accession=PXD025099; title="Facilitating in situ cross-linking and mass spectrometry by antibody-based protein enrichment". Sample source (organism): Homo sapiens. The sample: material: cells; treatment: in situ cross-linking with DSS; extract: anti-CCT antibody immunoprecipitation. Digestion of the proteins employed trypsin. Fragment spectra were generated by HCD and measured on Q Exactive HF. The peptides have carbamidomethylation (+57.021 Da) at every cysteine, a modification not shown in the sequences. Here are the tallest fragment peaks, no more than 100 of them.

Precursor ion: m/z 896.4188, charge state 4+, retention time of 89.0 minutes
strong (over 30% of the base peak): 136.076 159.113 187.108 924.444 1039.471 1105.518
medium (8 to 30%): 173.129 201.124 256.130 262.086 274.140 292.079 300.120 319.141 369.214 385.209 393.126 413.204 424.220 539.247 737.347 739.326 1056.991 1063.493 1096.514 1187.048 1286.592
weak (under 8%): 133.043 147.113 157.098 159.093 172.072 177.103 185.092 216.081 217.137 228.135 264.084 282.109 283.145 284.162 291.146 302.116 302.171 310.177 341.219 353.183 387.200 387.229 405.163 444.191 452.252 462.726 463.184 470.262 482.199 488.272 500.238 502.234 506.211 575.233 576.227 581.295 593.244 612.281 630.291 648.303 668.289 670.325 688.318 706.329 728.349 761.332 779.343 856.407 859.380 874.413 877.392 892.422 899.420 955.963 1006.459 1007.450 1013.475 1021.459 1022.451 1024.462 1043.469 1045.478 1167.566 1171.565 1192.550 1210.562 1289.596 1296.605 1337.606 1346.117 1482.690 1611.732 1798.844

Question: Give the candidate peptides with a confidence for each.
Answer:
  SVSLTCMINGFYPSDISVEWEKN[Deamidated]GKAEDNYK 99%

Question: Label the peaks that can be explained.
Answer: {"Imm-C(cam)": 133.04, "Imm-Y": 136.08, "y1": 147.11, "int PS-CO": 157.10, "Imm-W": 159.09, "a2": 159.11, "int NG": 172.07, "int SL-CO": 173.13, "int PS": 185.09, "b2": 187.11, "int SL": 201.12, "int IN": 228.14, "b3-H2O": 256.13, "int TC": 262.09, "int CM-CO": 264.08, "b3": 274.14, "int PSD-H2O": 282.11, "int SLT-H2O": 284.16, "int CM": 292.08, "int PSD": 300.12, "int SLT": 302.17, "y2": 310.18, "int NGF": 319.14, "b4-H2O": 369.21, "b4": 387.23, "int TCM": 393.13, "int CMI": 405.16, "int PSDI": 413.20, "y3": 424.22, "y8++": 462.73, "int YPSD": 463.18, "b5-H2O": 470.26, "b5": 488.27, "int PSDIS": 500.24, "int SVEW": 502.23, "int LTCM": 506.21, "y4": 539.25, "b6-H2O": 630.29, "b6": 648.30, "y5": 668.29, "y19+++": 737.35, "y6": 739.33, "b7-H2O": 761.33, "b7": 779.34, "b8-H2O": 874.41, "b8": 892.42, "y15++": 899.42, "y8": 924.44, "y16++": 955.96, "y17++": 1013.48, "y9-H2O": 1021.46, "y9-NH3": 1022.45, "y9": 1039.47, "b10-H2O": 1045.48, "y18++": 1056.99, "b10": 1063.49, "y19-H2O++": 1096.51, "y19++": 1105.52, "y10": 1167.57, "y20++": 1187.05, "b11-H2O": 1192.55, "b11": 1210.56, "y11": 1296.61, "y23-NH3++": 1337.61, "y23++": 1346.12, "y12": 1482.69, "y13": 1611.73}